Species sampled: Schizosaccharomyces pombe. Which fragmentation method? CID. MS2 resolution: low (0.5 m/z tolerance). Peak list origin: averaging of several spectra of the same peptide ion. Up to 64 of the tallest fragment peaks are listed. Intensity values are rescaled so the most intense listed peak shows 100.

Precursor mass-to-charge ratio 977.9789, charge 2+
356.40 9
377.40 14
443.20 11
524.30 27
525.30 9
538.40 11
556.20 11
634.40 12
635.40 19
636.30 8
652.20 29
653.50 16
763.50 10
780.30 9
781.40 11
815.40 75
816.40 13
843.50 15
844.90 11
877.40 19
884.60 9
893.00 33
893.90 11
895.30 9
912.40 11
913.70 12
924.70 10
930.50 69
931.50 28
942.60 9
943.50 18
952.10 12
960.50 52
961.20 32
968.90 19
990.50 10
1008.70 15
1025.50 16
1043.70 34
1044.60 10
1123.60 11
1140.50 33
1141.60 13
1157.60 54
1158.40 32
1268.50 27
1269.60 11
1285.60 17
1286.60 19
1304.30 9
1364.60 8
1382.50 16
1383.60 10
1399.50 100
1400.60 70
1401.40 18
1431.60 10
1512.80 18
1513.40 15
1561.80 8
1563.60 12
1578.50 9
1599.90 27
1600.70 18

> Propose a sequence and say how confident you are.
IGGQSINQNLDYQFTEK [almost certain, 99%]

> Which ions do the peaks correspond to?
1399.50	y11
815.40	y6
1400.60	y11 13C
930.50	y7
1157.60	y9
1043.70	y8
1140.50	b11
893.00	y15 2+
1158.40	y9 13C
652.20	y5 or b7-H2O
931.50	y7 13C
1599.90	y13
524.30	y4
1286.60	b12-NH3
635.40	y5-NH3
968.90	prec-H2O 2+
1512.80	y12
1285.60	y10
653.50	b7-NH3
1025.50	b10
377.40	y3
1141.60	b11 13C
816.40	y6 13C
634.40	y5-H2O or y10-H2O 2+
556.20	b6
1123.60	b11-NH3
781.40	b8-NH3
912.40	b9 or y7-H2O
538.40	b6-H2O
443.20	b5
1044.60	y8 13C
1431.60	b13
780.30	b8-H2O
356.40	b4
525.30	y4 13C
1561.80	b14-NH3
636.30	y5-NH3 13C

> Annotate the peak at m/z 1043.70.
Identity of m/z 1043.70: y8 - the last 8 residues (LDYQFTEK), charge 1+.

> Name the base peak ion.
Assignment for m/z 1399.50: y11, i.e. the last 11 residues (NQNLDYQFTEK), charge 1+.

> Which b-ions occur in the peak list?
b4, b5, b6, b10, b11 and b13.

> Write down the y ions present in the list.
y3, y4, y6, y7, y8, y9, y10, y11, y12, y13 and y15.